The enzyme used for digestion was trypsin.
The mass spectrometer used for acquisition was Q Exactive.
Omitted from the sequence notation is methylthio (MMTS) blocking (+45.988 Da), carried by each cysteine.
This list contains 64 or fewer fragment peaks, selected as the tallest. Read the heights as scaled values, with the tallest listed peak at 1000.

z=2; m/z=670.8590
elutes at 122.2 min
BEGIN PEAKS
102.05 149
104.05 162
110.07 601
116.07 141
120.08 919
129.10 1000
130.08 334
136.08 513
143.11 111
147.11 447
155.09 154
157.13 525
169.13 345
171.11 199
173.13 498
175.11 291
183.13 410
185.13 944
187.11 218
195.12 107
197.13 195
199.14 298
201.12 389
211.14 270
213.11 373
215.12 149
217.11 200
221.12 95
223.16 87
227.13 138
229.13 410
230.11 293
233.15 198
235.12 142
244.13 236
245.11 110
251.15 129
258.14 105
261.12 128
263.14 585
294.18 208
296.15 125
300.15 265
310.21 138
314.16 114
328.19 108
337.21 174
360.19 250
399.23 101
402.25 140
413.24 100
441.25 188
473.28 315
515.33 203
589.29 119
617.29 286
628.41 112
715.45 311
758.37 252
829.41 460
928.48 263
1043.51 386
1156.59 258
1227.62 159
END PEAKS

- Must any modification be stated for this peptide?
  Modifications to report: none.

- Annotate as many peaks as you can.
  294.18,y2
441.25,y3
758.37,y6
829.41,y7
928.48,y8
1043.51,y9
1156.59,y10
1227.62,y11
185.13,b2
413.24,b4
157.13,a2
258.14,internal-VAS
328.19,internal-LDV
399.23,internal-ALDV
102.05,imm. E
120.08,imm. F

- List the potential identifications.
  IALDVASTEFFK
Estimated confidence: confident, 99%
Runners-up: none close

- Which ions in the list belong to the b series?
  b2 and b4.

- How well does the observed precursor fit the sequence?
  Taking 670.8585 as the calculated m/z, the error equals +0.8 ppm.

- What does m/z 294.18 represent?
  The ion y2 gives the peak at m/z 294.18; it corresponds to the last 2 residues (FK), charge 1+.